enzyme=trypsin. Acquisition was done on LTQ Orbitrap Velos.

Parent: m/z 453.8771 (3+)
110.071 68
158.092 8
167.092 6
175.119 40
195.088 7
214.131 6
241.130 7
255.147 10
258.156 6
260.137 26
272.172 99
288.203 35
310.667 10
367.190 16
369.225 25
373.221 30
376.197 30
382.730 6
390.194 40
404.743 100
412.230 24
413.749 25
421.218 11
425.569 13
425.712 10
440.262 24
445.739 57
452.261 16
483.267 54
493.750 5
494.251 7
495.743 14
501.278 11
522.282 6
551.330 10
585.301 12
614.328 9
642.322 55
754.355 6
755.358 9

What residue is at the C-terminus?
Arginine [R].

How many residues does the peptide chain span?
A total of 11 residues.

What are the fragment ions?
[(175.119, "y(1)"), (272.172, "y(2)"), (260.137, "b(1)"), (373.221, "b(2)"), (585.301, "b(4)"), (642.322, "b(5)"), (390.194, "b(6) 2+"), (425.712, "b(7) 2+"), (158.092, "y(1)-NH3"), (255.147, "y(2)-NH3"), (412.230, "y(4)-H3PO4"), (483.267, "y(5)-H3PO4"), (310.667, "y(6)-H3PO4 2+"), (452.261, "b(3)-H2O"), (495.743, "b(9)-H3PO4 2+"), (614.328, "a(5)"), (421.218, "precursor-H3PO4 3+"), (167.092, "int GH-CO"), (195.088, "int GH"), (110.071, "immonium H")]

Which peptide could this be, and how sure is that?
(+144.10)-DLPDGHAAS(+79.97)PR
How sure: 99%

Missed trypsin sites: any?
The peptide contains none.

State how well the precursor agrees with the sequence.
-0.5 ppm, based on a calculated m/z of 453.8773.